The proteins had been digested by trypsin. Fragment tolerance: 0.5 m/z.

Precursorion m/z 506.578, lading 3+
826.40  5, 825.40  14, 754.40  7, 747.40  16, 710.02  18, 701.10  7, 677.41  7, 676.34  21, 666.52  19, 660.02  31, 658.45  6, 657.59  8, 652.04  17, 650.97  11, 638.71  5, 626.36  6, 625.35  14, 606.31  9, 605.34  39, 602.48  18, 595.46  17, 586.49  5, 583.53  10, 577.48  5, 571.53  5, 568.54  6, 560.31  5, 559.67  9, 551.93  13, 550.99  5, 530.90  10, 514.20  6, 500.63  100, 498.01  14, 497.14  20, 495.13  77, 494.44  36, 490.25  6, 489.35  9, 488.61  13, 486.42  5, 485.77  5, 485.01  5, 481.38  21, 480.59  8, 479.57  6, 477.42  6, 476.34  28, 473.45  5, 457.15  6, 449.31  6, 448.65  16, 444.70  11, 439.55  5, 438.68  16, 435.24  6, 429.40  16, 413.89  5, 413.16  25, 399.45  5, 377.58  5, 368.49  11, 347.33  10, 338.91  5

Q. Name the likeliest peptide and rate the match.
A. QAEADKQAAEETAR
Match probability: 99%
Alternative assignments: none in contention

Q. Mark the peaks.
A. 347.33 y(3), 476.34 y(4), 477.42 y(4) isotope, 497.14 b(5)-18, 500.63 precursor-18^3, 559.67 y(10)^2, 595.46 y(11)^2, 605.34 y(5), 606.31 y(5) isotope, 625.35 b(6)-18, 660.02 y(12)^2, 676.34 y(6), 677.41 y(6) isotope, 747.40 y(7)

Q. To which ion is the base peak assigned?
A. The annotation at m/z 500.63 is precursor-18^3, which stands for the whole peptide after loss of water.

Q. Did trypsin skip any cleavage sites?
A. Total missed: 1 (after K6).

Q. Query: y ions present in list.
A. y3, y4, y5, y6, y7, y10, y11 and y12.